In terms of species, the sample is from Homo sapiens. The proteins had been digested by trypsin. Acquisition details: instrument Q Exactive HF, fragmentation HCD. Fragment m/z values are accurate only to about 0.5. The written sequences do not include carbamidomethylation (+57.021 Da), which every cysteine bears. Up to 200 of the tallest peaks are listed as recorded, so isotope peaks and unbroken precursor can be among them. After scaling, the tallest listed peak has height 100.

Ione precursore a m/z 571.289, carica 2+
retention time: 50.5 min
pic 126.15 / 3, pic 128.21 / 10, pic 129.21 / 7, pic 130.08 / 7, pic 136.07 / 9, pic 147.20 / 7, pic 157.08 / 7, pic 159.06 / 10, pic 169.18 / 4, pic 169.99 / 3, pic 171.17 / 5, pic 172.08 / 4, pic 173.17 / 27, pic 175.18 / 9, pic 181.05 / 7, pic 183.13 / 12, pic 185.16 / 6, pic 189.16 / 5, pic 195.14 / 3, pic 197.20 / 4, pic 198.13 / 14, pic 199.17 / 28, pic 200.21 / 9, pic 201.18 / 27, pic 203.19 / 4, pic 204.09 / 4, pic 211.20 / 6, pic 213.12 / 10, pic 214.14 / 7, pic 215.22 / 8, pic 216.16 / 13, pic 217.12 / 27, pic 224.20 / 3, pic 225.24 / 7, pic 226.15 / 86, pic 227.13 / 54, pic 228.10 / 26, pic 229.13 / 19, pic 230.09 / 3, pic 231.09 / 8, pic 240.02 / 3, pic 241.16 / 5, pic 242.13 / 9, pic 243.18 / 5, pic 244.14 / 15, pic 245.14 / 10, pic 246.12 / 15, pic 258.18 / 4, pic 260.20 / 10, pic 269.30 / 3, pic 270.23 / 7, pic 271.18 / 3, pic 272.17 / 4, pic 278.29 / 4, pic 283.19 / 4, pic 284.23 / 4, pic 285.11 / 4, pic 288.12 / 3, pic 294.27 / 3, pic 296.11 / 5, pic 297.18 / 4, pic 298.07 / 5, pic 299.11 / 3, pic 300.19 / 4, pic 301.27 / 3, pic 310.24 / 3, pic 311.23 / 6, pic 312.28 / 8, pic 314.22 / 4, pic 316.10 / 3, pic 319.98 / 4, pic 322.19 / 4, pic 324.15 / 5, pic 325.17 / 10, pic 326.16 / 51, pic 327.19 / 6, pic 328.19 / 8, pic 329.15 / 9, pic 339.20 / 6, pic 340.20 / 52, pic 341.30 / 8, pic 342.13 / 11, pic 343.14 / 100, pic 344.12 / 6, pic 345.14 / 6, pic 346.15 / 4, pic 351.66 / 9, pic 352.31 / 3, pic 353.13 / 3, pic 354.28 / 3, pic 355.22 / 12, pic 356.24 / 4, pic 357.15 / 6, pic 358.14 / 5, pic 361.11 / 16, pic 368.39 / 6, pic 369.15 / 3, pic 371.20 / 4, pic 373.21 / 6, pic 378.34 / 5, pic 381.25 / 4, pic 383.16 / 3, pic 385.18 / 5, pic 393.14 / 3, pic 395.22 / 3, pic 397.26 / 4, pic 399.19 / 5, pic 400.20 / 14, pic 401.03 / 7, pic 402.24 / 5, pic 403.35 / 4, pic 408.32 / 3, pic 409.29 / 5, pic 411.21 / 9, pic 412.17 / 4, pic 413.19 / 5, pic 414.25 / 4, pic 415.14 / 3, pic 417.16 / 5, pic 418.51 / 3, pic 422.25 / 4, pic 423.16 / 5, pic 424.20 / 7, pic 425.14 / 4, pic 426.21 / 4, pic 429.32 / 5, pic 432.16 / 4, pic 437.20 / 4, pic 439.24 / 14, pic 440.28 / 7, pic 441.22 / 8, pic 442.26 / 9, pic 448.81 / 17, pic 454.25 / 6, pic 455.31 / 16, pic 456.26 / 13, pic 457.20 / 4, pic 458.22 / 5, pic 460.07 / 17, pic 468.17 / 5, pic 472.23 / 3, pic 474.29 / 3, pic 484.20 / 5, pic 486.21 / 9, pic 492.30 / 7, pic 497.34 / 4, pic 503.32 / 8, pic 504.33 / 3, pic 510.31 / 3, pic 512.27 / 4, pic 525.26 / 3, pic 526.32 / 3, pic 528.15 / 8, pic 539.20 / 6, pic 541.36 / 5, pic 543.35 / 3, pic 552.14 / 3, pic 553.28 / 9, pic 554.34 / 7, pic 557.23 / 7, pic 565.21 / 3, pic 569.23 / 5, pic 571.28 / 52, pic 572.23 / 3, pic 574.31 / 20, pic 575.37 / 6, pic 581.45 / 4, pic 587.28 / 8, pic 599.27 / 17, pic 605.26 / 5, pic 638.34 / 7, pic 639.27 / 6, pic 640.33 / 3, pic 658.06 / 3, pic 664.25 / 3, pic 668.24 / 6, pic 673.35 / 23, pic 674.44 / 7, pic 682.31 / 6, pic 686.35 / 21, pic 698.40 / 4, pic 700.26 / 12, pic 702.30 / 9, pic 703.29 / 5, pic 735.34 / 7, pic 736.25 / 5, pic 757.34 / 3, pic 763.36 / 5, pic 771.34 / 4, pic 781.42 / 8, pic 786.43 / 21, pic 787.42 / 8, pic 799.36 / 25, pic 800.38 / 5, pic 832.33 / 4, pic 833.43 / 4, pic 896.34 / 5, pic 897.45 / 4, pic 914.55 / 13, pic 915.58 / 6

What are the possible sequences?
VTSGDPELPQV
Confidence in the match: secure

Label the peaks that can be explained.
173.17	a2
183.13	b2-18
201.18	b2
246.12	y2
260.20	a3
288.12	b3
325.17	y3-18
326.16	y3-17
343.14	y3
439.24	y4-17
442.26	b5-18
460.07	b5
557.23	b6
686.35	b7
799.36	b8
800.38	b8 13C

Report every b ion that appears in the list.
b2, b3, b5, b6, b7 and b8.

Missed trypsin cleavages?
Count: 0.

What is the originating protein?
Proepiregulin (EREG, O14944), residues 159 to 169.